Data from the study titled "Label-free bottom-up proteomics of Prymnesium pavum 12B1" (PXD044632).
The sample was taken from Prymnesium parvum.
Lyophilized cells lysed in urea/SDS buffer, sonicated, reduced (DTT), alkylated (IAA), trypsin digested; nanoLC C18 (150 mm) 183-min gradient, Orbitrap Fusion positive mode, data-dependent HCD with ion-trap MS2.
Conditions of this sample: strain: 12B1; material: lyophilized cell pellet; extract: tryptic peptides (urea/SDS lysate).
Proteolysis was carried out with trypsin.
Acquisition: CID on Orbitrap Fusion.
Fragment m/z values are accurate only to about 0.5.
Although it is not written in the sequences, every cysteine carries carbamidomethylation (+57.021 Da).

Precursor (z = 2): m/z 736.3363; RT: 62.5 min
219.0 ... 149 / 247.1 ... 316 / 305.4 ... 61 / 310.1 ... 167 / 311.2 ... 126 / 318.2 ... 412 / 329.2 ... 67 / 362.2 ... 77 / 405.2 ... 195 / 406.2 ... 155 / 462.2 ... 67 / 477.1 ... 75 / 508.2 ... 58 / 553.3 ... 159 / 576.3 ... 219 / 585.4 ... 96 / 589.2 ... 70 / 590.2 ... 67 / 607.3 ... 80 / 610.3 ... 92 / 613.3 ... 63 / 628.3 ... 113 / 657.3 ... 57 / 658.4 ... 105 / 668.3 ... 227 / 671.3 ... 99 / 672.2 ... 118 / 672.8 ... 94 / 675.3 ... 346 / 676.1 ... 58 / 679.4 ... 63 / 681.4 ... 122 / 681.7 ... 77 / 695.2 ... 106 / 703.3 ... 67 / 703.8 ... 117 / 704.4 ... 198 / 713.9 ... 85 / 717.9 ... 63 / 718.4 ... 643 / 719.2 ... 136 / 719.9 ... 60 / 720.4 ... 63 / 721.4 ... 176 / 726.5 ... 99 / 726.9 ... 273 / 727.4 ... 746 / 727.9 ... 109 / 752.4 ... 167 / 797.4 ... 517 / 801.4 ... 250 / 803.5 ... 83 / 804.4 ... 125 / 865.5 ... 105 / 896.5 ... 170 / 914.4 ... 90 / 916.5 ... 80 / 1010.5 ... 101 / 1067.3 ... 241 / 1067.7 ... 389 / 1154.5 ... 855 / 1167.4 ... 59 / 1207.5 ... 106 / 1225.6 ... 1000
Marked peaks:
y4	406.2
y5	553.3
y6	668.3
y7	797.4
y8	896.5
y9	1010.5
y10	1067.7
y11	1154.5
y12	1225.6
y12++	613.3
b2	247.1
b3	318.2
b4	405.2
b5	462.2
b6	576.3
b7	675.3
b8	804.4
b11	1167.4
y12-H2O	1207.5
b7-H2O	657.3
b7-NH3	658.4
a2	219.0
precursor-H2O++	727.4
b7 13C	676.1
Best hit: M(ox)VASGNVEDFTSAK
Conf.: 99%
Other contenders: nothing close
Mods: oxidation on M1
Chemical formula: C61H98N16O24S
Calculated monoisotopic mass: 1470.6661 Da
Error: -5.4 ppm
Bonds covered: 10 of 13
Observed mass: 1470.658 Da
Stretches of unproven order: M1-V2, S12-K14